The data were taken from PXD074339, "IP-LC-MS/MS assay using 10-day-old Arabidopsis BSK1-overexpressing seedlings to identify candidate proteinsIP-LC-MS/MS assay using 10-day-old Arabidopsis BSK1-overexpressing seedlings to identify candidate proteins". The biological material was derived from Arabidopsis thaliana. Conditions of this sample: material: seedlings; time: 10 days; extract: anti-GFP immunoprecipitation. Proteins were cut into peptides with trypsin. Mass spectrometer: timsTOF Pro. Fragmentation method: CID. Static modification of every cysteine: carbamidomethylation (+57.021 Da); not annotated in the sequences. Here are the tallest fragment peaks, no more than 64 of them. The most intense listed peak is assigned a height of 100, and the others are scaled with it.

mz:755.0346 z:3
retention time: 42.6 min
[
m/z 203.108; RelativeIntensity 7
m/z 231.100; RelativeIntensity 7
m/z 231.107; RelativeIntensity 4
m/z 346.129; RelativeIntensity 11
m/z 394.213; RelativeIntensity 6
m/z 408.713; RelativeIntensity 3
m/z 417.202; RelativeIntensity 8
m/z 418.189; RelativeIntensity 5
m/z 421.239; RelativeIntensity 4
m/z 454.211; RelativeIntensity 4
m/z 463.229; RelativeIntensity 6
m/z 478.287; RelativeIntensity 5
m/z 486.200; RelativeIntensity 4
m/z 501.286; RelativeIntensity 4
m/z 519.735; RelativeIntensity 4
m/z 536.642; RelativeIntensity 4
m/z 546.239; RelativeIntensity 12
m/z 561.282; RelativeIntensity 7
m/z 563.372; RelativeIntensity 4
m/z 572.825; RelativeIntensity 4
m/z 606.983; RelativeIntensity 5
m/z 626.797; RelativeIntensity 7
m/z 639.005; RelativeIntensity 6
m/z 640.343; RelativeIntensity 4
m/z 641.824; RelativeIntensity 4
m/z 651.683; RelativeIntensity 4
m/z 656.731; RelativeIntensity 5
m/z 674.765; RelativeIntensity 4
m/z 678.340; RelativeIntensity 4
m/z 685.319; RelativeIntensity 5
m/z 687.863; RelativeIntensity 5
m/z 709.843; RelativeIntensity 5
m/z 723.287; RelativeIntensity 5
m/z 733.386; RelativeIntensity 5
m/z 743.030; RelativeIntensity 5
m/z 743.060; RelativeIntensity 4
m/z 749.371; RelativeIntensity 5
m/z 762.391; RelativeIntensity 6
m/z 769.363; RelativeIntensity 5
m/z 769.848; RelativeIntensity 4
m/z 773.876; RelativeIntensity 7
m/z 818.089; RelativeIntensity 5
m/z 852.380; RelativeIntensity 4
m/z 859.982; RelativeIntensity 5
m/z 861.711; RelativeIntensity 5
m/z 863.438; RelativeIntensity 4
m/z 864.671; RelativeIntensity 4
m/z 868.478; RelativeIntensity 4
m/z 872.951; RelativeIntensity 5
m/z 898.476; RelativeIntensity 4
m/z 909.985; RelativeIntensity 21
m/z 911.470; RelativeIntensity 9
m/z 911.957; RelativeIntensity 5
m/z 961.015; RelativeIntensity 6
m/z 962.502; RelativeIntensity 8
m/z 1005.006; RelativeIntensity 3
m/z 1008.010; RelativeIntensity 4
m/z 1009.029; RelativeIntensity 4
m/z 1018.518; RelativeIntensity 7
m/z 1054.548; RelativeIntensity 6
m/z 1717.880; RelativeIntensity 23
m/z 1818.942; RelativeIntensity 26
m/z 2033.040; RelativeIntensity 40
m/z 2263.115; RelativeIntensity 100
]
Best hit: TEDVTATKGNEFEDYFLKR
Certainty: highly likely, 90%
Other contenders: nothing close
Mass error: +0.7 ppm
Explained intensity: 48%
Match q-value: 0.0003
Observed mass: 2262.082 Da
Residues the ladder does not order: T1-E2, A6-E13, D14-Y15, F16-R19
Peak labels:
a2: 203.108
b2: 231.100
b3: 346.129
y6^2: 421.239
b5: 546.239
y4: 563.372
y17^3: 678.340
prec-NH3^3: 749.371
y17-H2O^2: 1008.010
y14: 1717.880
y15: 1818.942
y17: 2033.040
prec: 2263.115